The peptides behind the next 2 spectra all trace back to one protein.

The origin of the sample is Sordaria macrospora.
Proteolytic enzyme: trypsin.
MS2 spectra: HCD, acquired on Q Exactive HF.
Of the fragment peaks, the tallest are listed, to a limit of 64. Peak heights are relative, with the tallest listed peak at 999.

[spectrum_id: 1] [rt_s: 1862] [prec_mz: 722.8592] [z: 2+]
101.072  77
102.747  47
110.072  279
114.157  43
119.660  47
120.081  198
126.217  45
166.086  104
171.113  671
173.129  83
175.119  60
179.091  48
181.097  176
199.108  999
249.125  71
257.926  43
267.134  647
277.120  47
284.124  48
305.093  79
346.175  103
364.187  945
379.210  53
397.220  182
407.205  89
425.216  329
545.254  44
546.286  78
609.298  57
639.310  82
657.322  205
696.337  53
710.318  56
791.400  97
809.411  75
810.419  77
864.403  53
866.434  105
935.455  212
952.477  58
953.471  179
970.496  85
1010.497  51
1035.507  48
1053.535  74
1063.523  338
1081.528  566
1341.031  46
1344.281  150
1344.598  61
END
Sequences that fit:
  SLSHPSSLGSQPTF, probability 99%
Explained peaks: y1 (166.086) | y2 (267.134) | y3 (364.187) | b4 (425.216) | b6 (609.298) | b7 (696.337) | b8 (809.411) | b9 (866.434) | b10 (953.471) | b11 (1081.528) | y2-18 (249.125) | y3-18 (346.175) | b4-18 (407.205) | b8-18 (791.400) | b10-18 (935.455) | b11-18 (1063.523) | a2 (173.129) | a4 (397.220) | a11 (1053.535) | LG internal (171.113) | PT-18 internal (181.097) | PT internal (199.108) | imm Q (101.072) | imm H (110.072) | imm F (120.081) | b8 iso1 (810.419)

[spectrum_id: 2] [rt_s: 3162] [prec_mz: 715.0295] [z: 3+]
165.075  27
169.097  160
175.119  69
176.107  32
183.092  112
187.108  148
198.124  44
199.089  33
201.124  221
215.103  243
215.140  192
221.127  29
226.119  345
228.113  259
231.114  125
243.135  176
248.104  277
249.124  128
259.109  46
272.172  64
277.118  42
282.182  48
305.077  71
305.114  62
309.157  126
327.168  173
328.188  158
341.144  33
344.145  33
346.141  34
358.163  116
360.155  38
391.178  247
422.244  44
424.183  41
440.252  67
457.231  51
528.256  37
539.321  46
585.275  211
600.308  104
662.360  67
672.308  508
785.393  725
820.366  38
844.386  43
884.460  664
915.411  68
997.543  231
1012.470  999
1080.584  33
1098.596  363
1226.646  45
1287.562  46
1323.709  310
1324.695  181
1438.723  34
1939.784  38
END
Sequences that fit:
  VDIEFTDPQTLVISGHSER, probability 99%
Explained peaks: y1 (175.119) | y4 (528.256) | y5 (585.275) | y6 (672.308) | y7 (785.393) | y8 (884.460) | y9 (997.543) | y10 (1098.596) | y11 (1226.646) | y12 (1323.709) | y12^2+ (662.360) | y13 (1438.723) | b2 (215.103) | b3 (328.188) | b4 (457.231) | b7 (820.366) | y10-18 (1080.584) | a2 (187.108) | PQ-28 internal (198.124) | IS internal (201.124) | TL internal (215.140) | FT-28 internal (221.127) | PQ internal (226.119) | FT-18 internal (231.114) | IE internal (243.135) | FT internal (249.124) | EF-18 internal (259.109) | EF internal (277.118) | PQT-18 internal (309.157) | PQT internal (327.168) | DPQ internal (341.144) | DIE internal (358.163) | PQTL internal (440.252) | PQTLV internal (539.321)

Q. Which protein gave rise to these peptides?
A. SHSP domain-containing protein (SMACR_09240, A0A8S8ZPG0).

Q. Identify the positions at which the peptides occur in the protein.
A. SLSHPSSLGSQPTF (8-21), VDIEFTDPQTLVISGHSER (85-103).

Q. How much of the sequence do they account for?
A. In residues: 33 of 208, or 16%.